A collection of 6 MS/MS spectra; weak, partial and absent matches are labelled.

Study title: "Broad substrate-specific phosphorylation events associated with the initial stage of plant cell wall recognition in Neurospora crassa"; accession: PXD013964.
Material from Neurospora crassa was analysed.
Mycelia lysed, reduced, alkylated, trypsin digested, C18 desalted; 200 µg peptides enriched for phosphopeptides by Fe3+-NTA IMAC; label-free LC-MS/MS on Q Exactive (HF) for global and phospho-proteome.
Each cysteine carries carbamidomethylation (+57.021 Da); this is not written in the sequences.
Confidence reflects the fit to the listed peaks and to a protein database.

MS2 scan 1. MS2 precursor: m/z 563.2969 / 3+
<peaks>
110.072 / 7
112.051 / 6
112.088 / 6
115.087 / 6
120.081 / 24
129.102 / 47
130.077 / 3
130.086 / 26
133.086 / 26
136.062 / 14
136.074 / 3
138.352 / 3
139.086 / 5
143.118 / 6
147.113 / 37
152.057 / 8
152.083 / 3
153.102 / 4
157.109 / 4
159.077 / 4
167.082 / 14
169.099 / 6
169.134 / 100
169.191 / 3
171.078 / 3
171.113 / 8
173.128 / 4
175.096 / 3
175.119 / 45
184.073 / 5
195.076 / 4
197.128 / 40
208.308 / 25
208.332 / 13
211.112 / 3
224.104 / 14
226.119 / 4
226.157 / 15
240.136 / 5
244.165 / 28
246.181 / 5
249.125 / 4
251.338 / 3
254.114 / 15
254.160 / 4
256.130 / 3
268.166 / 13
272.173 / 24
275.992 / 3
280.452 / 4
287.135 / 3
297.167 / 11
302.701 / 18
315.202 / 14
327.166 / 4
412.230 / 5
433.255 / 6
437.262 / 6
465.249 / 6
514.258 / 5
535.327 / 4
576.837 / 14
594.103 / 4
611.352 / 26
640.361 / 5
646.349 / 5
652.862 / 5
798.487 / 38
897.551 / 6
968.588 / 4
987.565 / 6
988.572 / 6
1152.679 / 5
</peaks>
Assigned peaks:
| m/z | ion |
|---|---|
| 112.088 | imm. R-NH3 |
| 129.102 | y1-H2O |
| 130.086 | y1-NH3 |
| 147.113 | y1 |
| 169.134 | a2 |
| 197.128 | b2 |
| 246.181 | y2 |
| 256.130 | internal PSA |
| 268.166 | b3 |
| 576.837 | y11²⁺ |
| 611.352 | y12-H3PO4²⁺ |
| 798.487 | y7 |
| 897.551 | y8 |
| 968.588 | y9 |
| 1152.679 | y11 |
Top candidate: PVATS[Phospho]PSAVPRPTTVK
How sure: 98%

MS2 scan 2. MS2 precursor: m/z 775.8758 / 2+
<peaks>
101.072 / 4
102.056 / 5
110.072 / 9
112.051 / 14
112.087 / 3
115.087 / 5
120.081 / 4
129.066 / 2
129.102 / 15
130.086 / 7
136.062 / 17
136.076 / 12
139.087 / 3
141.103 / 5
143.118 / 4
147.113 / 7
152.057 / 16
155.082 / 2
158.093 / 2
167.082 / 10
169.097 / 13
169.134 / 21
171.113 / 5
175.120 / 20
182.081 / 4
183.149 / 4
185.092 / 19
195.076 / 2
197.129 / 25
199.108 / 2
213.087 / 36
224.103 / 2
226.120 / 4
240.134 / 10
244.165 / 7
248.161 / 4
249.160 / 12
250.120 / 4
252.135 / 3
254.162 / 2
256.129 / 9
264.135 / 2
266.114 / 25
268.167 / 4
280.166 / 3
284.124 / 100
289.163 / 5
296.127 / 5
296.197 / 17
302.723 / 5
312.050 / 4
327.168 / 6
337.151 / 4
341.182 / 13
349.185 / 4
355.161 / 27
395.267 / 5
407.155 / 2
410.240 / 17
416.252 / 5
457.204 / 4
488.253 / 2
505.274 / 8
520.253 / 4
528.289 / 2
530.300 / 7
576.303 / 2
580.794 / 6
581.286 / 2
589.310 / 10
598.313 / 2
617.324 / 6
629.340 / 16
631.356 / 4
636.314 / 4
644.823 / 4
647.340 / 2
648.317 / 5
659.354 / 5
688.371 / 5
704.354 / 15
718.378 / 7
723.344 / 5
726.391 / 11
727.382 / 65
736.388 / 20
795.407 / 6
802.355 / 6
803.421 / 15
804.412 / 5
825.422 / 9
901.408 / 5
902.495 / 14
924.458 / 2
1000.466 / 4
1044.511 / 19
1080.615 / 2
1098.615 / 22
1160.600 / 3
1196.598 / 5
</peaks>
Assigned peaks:
| m/z | ion |
|---|---|
| 129.102 | y1-H2O |
| 130.086 | y1-NH3 |
| 147.113 | y1 |
| 185.092 | a2 |
| 195.076 | b2-H2O |
| 213.087 | b2 |
| 240.134 | internal PAA |
| 248.161 | y2 |
| 256.129 | a3 |
| 266.114 | b3-H2O |
| 268.167 | internal APV |
| 284.124 | b3 |
| 296.197 | internal PVV |
| 327.168 | a4 |
| 337.151 | b4-H2O |
| 355.161 | b4 |
| 395.267 | internal PVVV |
| 416.252 | y4-H3PO4 |
| 530.300 | y5-H3PO4 |
| 617.324 | y6-H3PO4 |
| 704.354 | y7-H3PO4 |
| 803.421 | y8-H3PO4 |
| 804.412 | y8-H3PO4 iso1 |
| 901.408 | y8 |
| 902.495 | y9-H3PO4 |
| 1000.466 | y9 |
| 1098.615 | y11-H3PO4 |
| 1196.598 | y11 |
Top candidate: DPAAPVVVSSNS[Phospho]VTK
How sure: 90%

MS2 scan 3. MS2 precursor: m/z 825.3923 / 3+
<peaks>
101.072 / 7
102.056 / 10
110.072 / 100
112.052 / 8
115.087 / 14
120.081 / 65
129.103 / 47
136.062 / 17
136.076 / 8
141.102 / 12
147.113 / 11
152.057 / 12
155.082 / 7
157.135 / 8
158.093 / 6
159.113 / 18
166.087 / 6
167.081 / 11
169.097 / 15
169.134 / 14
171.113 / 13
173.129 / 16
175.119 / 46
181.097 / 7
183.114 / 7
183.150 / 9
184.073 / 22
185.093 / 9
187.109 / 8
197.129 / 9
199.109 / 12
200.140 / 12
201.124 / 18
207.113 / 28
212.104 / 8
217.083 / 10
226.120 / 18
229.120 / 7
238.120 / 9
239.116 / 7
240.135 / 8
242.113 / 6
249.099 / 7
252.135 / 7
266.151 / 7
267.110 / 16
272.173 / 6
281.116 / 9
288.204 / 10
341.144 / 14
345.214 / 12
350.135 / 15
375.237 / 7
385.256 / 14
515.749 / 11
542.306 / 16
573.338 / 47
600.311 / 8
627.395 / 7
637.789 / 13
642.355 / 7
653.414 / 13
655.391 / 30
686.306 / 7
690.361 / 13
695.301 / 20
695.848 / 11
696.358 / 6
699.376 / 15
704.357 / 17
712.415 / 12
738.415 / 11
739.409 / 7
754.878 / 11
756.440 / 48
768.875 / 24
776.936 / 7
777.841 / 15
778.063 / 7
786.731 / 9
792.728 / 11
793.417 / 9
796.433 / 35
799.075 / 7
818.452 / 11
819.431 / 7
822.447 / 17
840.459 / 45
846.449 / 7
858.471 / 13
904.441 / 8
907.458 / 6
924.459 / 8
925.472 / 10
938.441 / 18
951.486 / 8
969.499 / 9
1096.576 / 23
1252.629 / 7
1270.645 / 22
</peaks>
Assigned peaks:
| m/z | ion |
|---|---|
| 101.072 | imm. Q |
| 102.056 | imm. E |
| 110.072 | imm. H |
| 158.093 | b3²⁺ |
| 175.119 | y1 |
| 288.204 | y2 |
| 341.144 | internal PQD |
| 375.237 | y3 |
| 542.306 | b5 |
| 573.338 | y5 |
| 627.395 | a6 |
| 642.355 | y6-H3PO4 |
| 655.391 | b6 |
| 695.848 | b13-NH3²⁺ |
| 696.358 | b13-NH3²⁺ iso1 |
| 704.357 | b13²⁺ |
| 739.409 | b7-NH3 |
| 756.440 | b7 |
| 768.875 | b14²⁺ |
| 840.459 | y8-H3PO4 |
| 938.441 | y8 |
| 969.499 | y9-H3PO4 |
| 1096.576 | b10 |
| 1252.629 | b12-H2O |
| 1270.645 | b12 |
Top candidate: RSANLITPQDSSHEPTS[Phospho]PTSLR
How sure: 95%

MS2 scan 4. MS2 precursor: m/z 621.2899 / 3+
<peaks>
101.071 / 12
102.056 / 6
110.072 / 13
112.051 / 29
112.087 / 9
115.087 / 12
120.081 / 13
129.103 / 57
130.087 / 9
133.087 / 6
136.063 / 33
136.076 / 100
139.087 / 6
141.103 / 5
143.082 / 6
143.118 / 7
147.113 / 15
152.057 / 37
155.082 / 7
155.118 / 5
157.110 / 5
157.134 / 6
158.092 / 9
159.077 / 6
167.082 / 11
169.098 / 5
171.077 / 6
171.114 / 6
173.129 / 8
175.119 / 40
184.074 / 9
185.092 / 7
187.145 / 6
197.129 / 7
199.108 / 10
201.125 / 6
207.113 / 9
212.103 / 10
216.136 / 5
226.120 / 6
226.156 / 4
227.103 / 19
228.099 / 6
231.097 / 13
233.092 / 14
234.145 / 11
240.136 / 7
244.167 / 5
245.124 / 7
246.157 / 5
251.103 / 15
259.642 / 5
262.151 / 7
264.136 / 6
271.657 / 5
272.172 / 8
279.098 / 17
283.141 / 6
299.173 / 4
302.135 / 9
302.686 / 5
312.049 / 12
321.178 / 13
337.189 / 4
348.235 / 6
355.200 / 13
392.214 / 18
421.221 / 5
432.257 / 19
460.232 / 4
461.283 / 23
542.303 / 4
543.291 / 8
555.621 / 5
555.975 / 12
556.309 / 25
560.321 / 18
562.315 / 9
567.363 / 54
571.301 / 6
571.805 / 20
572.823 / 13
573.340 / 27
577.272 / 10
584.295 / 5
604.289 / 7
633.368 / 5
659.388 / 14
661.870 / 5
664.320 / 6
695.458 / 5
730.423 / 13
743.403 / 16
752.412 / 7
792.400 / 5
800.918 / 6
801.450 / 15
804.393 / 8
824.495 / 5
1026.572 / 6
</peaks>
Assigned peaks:
| m/z | ion |
|---|---|
| 101.071 | imm. Q |
| 112.087 | imm. R-NH3 |
| 136.076 | imm. Y |
| 157.110 | y1-H2O |
| 158.092 | y1-NH3 |
| 175.119 | y1 |
| 245.124 | y2-NH3 |
| 251.103 | a2 |
| 262.151 | y2 |
| 271.657 | y5-H2O²⁺ |
| 279.098 | b2 |
| 299.173 | internal AVQ |
| 432.257 | y4 |
| 542.303 | y5-H2O |
| 543.291 | y5-NH3 |
| 560.321 | y5 |
| 659.388 | y6 |
| 661.870 | y13-H3PO4²⁺ |
| 730.423 | y7 |
| 743.403 | y14-H3PO4²⁺ |
| 792.400 | y14²⁺ |
| 800.918 | y15-H3PO4²⁺ |
| 801.450 | y8 |
| 1026.572 | y10 |
Top candidate: YDYARS[Phospho]PQAAVQGISR
How sure: 99%

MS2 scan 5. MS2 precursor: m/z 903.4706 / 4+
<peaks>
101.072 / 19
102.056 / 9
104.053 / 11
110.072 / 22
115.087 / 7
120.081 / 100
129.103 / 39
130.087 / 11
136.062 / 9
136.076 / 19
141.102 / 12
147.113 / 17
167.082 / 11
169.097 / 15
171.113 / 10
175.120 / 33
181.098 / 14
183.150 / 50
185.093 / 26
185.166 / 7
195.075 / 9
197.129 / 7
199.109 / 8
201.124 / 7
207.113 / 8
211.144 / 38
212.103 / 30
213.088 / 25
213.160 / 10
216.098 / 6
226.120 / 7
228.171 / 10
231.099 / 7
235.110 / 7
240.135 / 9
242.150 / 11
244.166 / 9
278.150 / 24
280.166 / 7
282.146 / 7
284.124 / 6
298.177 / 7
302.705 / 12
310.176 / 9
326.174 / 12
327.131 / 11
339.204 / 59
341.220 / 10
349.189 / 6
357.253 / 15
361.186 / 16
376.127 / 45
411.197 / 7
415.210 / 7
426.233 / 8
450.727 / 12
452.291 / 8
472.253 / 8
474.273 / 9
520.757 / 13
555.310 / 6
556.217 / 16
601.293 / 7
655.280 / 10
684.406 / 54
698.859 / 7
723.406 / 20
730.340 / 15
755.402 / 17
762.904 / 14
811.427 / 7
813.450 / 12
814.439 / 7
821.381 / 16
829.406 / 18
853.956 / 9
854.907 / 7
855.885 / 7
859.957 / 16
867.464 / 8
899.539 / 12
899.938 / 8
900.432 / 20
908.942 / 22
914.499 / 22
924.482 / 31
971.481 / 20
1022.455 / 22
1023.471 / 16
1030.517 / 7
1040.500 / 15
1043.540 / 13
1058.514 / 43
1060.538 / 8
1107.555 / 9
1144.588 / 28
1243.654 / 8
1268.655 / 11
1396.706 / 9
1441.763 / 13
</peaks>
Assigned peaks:
| m/z | ion |
|---|---|
| 101.072 | imm. Q |
| 102.056 | imm. E |
| 175.120 | y1 |
| 181.098 | y3²⁺ |
| 242.150 | internal VAA |
| 280.166 | internal SPI-H2O |
| 298.177 | internal SPI |
| 339.204 | internal PIQ |
| 341.220 | internal QIV |
| 361.186 | y3 |
| 376.127 | internal PPT[Phospho] |
| 415.210 | b7²⁺ |
| 426.233 | internal SPIQ |
| 450.727 | b8²⁺ |
| 452.291 | internal PIQI |
| 472.253 | b4 |
| 474.273 | y4 |
| 520.757 | b10-H2O²⁺ |
| 601.293 | b5 |
| 684.406 | y6 |
| 698.859 | b13²⁺ |
| 730.340 | b6 |
| 755.402 | b14²⁺ |
| 762.904 | y14-H3PO4²⁺ |
| 813.450 | y7 |
| 814.439 | y7 iso1 |
| 829.406 | b7 |
| 859.957 | y16-H3PO4²⁺ |
| 899.938 | y16-H2O²⁺ |
| 900.432 | y16-H2O²⁺ iso1 |
| 908.942 | y16²⁺ |
| 914.499 | y8 |
| 971.481 | b9 |
| 1030.517 | a10 |
| 1040.500 | b10-H2O |
| 1043.540 | y9 |
| 1058.514 | b10 |
| 1144.588 | y10 |
| 1243.654 | y11 |
| 1268.655 | b12 |
| 1396.706 | b13 |
| 1441.763 | y13 |
Top candidate: RISDEEVAASPIQIVIAPPT[Phospho]PTVTETEPLLGER with an M+2 precursor
How sure: 95%

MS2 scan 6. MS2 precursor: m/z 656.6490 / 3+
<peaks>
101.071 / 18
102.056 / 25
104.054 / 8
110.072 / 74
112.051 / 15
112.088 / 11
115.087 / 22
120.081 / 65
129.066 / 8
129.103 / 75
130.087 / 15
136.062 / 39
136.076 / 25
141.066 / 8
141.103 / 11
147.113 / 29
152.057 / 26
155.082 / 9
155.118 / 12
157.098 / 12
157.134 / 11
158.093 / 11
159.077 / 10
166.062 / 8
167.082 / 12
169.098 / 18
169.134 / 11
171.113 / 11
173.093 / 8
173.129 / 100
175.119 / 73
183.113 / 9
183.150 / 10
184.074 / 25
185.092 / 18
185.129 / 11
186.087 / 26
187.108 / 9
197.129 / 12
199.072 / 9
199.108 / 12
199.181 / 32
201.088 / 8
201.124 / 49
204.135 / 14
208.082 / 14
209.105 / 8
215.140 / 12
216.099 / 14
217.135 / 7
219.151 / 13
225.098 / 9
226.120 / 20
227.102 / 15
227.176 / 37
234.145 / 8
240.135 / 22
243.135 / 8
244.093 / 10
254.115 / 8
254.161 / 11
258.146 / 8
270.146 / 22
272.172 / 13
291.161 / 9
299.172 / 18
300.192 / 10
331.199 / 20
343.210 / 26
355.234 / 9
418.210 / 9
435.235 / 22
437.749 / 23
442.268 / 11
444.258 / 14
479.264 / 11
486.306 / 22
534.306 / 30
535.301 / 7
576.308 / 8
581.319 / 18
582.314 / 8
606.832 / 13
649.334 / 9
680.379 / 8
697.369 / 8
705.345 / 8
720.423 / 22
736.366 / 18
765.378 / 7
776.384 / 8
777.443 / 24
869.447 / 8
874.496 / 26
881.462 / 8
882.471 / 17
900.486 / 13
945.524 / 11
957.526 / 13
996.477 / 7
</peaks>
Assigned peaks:
| m/z | ion |
|---|---|
| 110.072 | imm. H |
| 112.088 | imm. R-NH3 |
| 158.093 | y1-NH3 |
| 173.129 | a2 |
| 175.119 | y1 |
| 183.113 | b2-H2O |
| 201.124 | b2 |
| 270.146 | b3-H2O |
| 291.161 | y5²⁺ |
| 343.210 | y3 |
| 435.235 | internal PVHT |
| 437.749 | y8²⁺ |
| 444.258 | y4 |
| 479.264 | y9-H3PO4²⁺ |
| 581.319 | y5 |
| 582.314 | y5 iso1 |
| 680.379 | y6 |
| 777.443 | y7 |
| 874.496 | y8 |
| 957.526 | y9-H3PO4 |
| 996.477 | b10-H3PO4 |
Top candidate: SISLSSHSNT[Phospho]PPVHTPAR
How sure: 70%
Lower-ranked matches: SIS[Phospho]LSSHSNTPPVHTPAR, probability 10%; SISLS[Phospho]SHSNTPPVHTPAR, probability 5%
Localization is not certain.